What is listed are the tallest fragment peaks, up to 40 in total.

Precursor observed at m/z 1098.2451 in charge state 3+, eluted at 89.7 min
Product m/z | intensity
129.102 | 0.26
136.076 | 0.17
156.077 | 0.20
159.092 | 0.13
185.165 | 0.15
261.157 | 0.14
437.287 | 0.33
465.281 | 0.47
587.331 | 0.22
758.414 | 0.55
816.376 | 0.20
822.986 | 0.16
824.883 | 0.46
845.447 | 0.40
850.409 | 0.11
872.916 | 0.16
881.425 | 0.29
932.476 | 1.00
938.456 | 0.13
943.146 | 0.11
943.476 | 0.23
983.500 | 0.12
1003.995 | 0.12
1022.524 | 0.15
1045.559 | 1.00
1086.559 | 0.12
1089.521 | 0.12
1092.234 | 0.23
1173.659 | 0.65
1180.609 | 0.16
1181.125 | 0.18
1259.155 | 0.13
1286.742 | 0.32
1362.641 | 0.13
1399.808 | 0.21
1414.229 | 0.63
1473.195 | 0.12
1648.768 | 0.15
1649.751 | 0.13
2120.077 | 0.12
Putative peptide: IITHPNFNGN[-17.0265]TLDNDIMLIKLSSPATLNSR
Conf.: outside chance
Alternative assignments: IITHPN[-17.0265]FNGNTLDNDIMLIKLSSPATLNSR - outside chance; IITHPNFN[-17.0265]GNTLDNDIMLIKLSSPATLNSR - outside chance; IITHPNFNGNTLDN[-17.0265]DIMLIKLSSPATLNSR - outside chance
Neutral mass: 3291.713 Da
Fragment matches, assuming the first:
mz,ion
437.287,a4
465.281,b4
587.331,y11²⁺
758.414,y7
816.376,b15-H2O²⁺
845.447,y8
872.916,b16-H2O²⁺
932.476,y9
1003.995,b18²⁺
1045.559,y10
1092.234,p-H2O³⁺
1173.659,y11
1181.125,b21²⁺
1259.155,b23-H2O²⁺
1286.742,y12
1399.808,y13
1649.751,b15

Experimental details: This one is from Homo sapiens. Digestion was done with trypsin. The spectra come from Orbitrap Exploris 240, and fragmentation was by HCD.